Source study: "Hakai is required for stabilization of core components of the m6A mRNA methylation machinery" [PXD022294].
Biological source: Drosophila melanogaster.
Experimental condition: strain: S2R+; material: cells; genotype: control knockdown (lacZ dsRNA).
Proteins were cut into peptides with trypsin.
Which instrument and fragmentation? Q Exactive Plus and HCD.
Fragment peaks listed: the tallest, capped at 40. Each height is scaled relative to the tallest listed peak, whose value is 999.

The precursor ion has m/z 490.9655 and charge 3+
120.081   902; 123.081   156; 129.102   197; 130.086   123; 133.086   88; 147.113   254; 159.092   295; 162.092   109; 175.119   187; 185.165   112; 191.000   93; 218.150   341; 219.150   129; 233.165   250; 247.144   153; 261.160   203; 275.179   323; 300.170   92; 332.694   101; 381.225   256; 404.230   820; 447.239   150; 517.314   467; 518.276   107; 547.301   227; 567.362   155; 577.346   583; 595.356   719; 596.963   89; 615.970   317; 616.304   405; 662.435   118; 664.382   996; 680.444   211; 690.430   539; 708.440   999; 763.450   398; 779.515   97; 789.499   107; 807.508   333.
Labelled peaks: y1 147.113 | y2 218.150 | y3 404.230 | y4 517.314 | y5 664.382 | y5^2 332.694 | y6 763.450 | b5 595.356 | b6 708.440 | b7 807.508 | y1-18 129.102 | y1-17 130.086 | b3-18 381.225 | b5-18 577.346 | b6-18 690.430 | b7-18 789.499 | a5 567.362 | a6 680.444 | a7 779.515 | internal VF-28 219.150 | internal FI-28 233.165 | internal VF 247.144 | internal FI 261.160 | internal IW 300.170 | internal FIW 447.239 | internal FIWA 518.276 | immonium F 120.081 | immonium W 159.092
Putative IDs: {"ELRPVLVFIWAK": 0.99}
Modifications: none
Precursor mass error: -0.8 ppm
Residues the ladder does not order: E1-V5